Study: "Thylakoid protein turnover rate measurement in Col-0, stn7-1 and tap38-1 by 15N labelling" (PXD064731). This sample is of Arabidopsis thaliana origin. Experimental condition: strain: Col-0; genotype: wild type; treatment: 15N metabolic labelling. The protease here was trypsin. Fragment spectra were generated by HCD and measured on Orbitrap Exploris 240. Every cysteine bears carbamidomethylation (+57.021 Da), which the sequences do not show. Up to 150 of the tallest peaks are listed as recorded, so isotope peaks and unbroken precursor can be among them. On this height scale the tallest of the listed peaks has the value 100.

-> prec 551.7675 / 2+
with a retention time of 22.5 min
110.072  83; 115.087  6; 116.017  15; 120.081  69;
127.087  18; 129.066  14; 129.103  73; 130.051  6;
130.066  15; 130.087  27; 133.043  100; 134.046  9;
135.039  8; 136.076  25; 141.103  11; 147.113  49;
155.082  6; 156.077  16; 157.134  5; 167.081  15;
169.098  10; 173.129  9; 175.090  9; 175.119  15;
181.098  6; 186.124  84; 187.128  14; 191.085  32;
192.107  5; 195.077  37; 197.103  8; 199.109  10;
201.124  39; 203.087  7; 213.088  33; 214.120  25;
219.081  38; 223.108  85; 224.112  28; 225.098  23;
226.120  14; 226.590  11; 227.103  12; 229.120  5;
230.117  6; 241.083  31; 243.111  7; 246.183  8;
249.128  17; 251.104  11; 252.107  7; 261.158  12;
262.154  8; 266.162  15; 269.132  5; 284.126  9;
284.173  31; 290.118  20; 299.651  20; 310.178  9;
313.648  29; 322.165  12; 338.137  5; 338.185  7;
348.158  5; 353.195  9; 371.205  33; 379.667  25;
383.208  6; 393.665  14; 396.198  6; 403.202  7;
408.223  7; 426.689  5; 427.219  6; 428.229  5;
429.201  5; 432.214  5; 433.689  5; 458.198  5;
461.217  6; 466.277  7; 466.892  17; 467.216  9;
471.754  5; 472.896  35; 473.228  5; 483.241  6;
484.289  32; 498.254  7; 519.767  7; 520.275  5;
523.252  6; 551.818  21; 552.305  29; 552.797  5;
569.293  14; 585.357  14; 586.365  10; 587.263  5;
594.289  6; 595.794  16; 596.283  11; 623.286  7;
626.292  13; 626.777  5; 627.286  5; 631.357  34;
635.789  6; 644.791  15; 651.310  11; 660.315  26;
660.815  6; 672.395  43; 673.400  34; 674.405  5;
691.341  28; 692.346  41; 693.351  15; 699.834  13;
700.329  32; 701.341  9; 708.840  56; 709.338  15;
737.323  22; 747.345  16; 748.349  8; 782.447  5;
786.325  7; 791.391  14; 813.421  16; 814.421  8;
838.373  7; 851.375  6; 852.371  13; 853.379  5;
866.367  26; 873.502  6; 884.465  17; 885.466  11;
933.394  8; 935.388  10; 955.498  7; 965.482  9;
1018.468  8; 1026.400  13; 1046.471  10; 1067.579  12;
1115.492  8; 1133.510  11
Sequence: M(ox)AAIMASTYK
Certainty: 90%
Formula: C47H79N11O15S2
Precursor error: +0.5 ppm
Share of listed intensity explained: 17%
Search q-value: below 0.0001
Measured neutral mass: 1101.520 Da
Order taken from the database: S7-T8
Ion assignments:
129.103 → y1-H2O+
147.113 → y1+
219.081 → b2+
700.329 → y6+
191.085 → a2+
130.087 → y1-NH3+
136.076 → imm Y
290.118 → b3+
884.465 → y8+
813.421 → y7+
569.293 → y5+
226.120 → b3-CH4SO+
885.466 → y8+ 13C
310.178 → y2+
814.421 → y7+ 13C
519.767 → precursor-CH4SO++
403.202 → b4+
955.498 → y9+
498.254 → y4+
155.082 → b2-CH4SO+
587.263 → b6-H2O+
Likely interfering peptide: SYCPADFNK (2+, m/z 551.24): b2+ 251.104, y2+ 261.158, y3+ 408.223, y4+ 523.252, y5+ 594.289, y6+ 691.341, y7+ 851.375